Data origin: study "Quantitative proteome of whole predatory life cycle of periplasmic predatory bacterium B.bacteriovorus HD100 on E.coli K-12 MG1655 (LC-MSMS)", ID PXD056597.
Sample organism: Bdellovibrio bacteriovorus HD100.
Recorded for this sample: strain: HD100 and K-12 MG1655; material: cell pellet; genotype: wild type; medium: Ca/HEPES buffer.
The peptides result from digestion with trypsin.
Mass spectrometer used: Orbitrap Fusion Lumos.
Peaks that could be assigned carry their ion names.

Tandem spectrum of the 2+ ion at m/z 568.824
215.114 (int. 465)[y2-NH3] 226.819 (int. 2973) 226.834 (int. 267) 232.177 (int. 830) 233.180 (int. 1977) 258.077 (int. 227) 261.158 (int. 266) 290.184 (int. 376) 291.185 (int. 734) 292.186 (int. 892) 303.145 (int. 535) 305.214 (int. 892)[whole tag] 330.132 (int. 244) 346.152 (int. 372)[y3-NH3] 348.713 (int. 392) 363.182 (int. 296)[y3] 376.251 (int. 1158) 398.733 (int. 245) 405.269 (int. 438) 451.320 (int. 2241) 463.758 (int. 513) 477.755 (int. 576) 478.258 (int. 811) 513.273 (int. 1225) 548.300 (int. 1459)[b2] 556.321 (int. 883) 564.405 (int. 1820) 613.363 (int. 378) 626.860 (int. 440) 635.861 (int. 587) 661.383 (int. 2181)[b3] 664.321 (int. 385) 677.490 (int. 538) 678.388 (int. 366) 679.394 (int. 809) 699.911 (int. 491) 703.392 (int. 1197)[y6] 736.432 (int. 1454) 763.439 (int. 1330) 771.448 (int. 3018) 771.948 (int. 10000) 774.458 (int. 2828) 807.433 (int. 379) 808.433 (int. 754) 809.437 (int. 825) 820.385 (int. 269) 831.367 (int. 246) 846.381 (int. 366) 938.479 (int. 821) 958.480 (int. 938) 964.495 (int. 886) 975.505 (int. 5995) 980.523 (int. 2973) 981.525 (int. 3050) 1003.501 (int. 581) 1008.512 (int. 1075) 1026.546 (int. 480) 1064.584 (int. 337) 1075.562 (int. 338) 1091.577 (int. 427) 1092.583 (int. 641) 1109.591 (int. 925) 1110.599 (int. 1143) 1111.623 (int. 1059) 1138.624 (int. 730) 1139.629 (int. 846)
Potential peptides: {"(tmtpro)-ENIIMGR": 0.90}
PTMs: a TMTpro tag on the N-terminus | Molecular formula: C42[13C]7H86N12[15N]2O14S | Intensity explained: 9% | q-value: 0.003 | From protein: DNA-directed RNA polymerase subunit beta' (rpoC, Q6MJ10) | Location: 1329-1335